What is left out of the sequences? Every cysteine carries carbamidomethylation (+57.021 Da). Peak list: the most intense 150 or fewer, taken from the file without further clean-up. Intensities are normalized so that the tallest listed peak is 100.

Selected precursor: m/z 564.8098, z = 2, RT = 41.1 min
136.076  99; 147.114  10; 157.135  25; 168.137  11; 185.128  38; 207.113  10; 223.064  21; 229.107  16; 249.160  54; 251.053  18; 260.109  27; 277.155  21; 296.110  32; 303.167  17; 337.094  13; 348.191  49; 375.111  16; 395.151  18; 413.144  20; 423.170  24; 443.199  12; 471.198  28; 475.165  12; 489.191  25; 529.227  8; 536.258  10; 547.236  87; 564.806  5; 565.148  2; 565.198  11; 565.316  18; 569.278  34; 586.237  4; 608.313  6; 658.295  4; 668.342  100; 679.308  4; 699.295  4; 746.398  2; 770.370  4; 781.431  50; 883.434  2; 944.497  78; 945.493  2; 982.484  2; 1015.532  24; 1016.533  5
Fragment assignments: [(668.342, "y5"), (136.076, "imm Y"), (944.497, "y7"), (249.160, "int. YI-CO"), (781.431, "y6"), (348.191, "b3"), (185.128, "b2"), (569.278, "y4"), (260.109, "int. VC"), (157.135, "a2"), (423.170, "int. VCY"), (1015.532, "y8"), (277.155, "int. YI"), (147.114, "y1"), (536.258, "int. YIVC"), (1016.533, "y8 13C"), (883.434, "b7"), (945.493, "y7 13C")]
Peptide call: LAYIVCYVK
Probability: 0.99
Molecular formula: C54H85N11O13S
Calculated mass: 1127.6049 Da
Error: +0.1 ppm
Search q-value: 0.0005
Neutral mass: 1127.605 Da
Order not shown by the fragments: C6-Y7

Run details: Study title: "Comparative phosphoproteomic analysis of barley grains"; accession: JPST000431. The sample: organism: Hordeum vulgare; material: seed embryo; extract: phosphopeptide enrichment (HAMMOC). Digestion of the proteins employed trypsin. Tandem mass spectra were obtained on TripleTOF 5600.